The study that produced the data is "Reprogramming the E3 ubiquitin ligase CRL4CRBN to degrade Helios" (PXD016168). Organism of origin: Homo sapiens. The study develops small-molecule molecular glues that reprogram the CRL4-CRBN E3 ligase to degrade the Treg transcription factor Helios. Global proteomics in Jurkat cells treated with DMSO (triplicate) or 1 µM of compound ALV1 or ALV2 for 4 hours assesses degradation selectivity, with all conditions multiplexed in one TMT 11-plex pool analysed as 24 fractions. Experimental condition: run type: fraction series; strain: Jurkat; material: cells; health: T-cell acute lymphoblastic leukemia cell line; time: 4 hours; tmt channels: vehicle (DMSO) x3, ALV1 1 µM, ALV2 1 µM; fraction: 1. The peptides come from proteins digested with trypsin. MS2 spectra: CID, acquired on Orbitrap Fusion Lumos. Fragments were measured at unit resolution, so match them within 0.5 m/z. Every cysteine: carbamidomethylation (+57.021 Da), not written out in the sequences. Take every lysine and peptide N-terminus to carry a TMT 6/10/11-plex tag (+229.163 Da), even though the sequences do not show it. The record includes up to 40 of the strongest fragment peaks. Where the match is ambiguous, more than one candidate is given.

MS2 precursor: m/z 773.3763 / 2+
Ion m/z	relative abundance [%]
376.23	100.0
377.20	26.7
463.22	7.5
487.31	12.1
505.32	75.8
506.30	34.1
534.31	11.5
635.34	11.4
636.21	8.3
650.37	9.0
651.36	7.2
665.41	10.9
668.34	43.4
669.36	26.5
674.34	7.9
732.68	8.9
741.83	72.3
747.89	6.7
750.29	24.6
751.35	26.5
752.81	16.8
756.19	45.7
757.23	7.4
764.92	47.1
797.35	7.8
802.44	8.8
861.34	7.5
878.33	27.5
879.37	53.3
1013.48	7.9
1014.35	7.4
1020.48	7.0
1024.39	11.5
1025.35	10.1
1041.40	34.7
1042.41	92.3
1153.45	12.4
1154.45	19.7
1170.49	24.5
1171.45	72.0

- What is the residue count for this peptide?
  8 residues.

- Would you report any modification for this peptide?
  Modifications to report: none.

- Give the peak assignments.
  376.23 [y1+]; 377.20 [b1+]; 487.31 [b2-H2O+ or y2-H2O+]; 505.32 [y2+ or b2+]; 665.41 [y3+ or b3+]; 1013.48 [a6+]; 1024.39 [b6-NH3+ or y6-NH3+]; 1041.40 [y6+ or b6+]; 1153.45 [b7-NH3+]; 1170.49 [b7+]

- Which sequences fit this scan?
  FQCSECEK
Confidence in the match: 99%

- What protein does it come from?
  Zinc finger protein 425 (ZNF425, Q6IV72), residues 246 to 253.